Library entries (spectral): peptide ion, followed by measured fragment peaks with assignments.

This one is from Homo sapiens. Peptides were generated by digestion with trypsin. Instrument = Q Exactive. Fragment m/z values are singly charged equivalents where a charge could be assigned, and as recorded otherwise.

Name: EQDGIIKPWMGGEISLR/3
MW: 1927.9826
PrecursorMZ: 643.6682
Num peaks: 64
143.117 25 int(GI-CO)
147.075 26
156.076 33
159.090 69 imm. W
171.112 25 int(GI)
173.127 98 int(IS-CO)
175.118 79 y_1
187.142 26
195.075 21
199.178 28
201.122 38 int(IS)
212.102 37
215.138 72 int(EI-CO)
226.117 37
228.132 31
240.097 253 b_2-H2O
242.149 30
242.185 87 int(IK)
243.132 20 int(EI)
244.093 24 int(QD)
256.143 37 int(PW-CO)
258.108 36 b_2
284.138 114 int(PW)
286.138 217 int(DGI)
339.201 37
355.123 115 b_3-H2O
372.216 21
375.234 101 y_3
384.237 25
395.117 26
399.220 26 int(DGII)
412.142 238 b_4-H2O
480.217 22
488.319 113 y_4
497.230 131
525.229 114 b_5-H2O
529.235 24
573.286 171 y_10^2
594.647 37
595.311 20
617.359 27 y_5
624.340 28
638.324 86
660.347 31
674.379 86 y_6
713.486 21
731.399 780 y_7
770.467 34
834.444 168
862.442 320 y_8
891.962 24 y_16-NH3^2
947.523 31
1033.522 24
1048.512 68 y_9
1049.532 140 b_9-H2O
1145.574 999 y_10
1172.647 53
1255.645 45 y_11-H2O
1273.665 287 y_11
1274.684 38
1386.757 118 y_12
1400.455 22
1556.860 123 y_14
1671.884 451 y_15
Assignment confidence: secure